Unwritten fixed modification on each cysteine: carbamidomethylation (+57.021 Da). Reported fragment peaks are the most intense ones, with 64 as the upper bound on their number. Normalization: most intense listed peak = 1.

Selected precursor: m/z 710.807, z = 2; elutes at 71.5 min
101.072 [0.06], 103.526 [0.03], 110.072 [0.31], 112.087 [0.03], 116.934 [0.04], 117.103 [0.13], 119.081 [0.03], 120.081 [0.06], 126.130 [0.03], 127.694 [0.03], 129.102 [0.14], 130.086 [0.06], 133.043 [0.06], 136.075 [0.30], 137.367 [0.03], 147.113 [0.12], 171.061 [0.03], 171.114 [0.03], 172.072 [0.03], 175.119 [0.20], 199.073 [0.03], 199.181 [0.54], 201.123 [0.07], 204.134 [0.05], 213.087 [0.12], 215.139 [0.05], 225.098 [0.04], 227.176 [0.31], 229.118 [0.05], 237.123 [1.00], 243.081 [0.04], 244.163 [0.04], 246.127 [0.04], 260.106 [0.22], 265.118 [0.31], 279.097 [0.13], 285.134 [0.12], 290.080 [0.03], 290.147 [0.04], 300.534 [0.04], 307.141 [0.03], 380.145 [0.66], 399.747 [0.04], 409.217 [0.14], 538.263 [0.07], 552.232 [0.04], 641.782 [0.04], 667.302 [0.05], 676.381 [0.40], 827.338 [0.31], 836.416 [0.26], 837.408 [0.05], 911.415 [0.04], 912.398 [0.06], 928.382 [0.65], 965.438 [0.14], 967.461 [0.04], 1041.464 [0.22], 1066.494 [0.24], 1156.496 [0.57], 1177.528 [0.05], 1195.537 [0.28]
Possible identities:
1) TYDITCEESFR (confidence 99%)
Mods: only the fixed ones
Formula: C60H89N15O23S
Calculated mass: 1419.5976 Da
Share of listed intensity explained: 53%
Cleavages seen: 8 of 10
Source protein: Ras-related protein Rab-30 (RAB30, Q15771)
Residues the ladder does not order: T1-Y2, S9-F10
Explained peaks: immonium R-NH3 at 112.087 | immonium F at 120.081 | immonium C(cam) at 133.043 | immonium Y at 136.075 | y1 at 175.119 | int(DI-CO) at 201.123 | int(IT) at 215.139 | int(DI) at 229.118 | a2 at 237.123 | b2 at 265.118 | int(YD) at 279.097 | int(CE) at 290.080 | b3 at 380.145 | y3 at 409.217 | y4 at 538.263 | y5 at 667.302 | y6 at 827.338 | y7 at 928.382 | y8 at 1041.464 | y9 at 1156.496

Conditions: Source organism: Homo sapiens. Sample details: material: peripheral blood mononuclear cell nuclear extract; treatment: none (nuclear proteome); extract: nuclear extract, FASP digest; method: label-free, SAX fractionation; fraction: SAX pH 4. The technique used to fragment the peptides was HCD.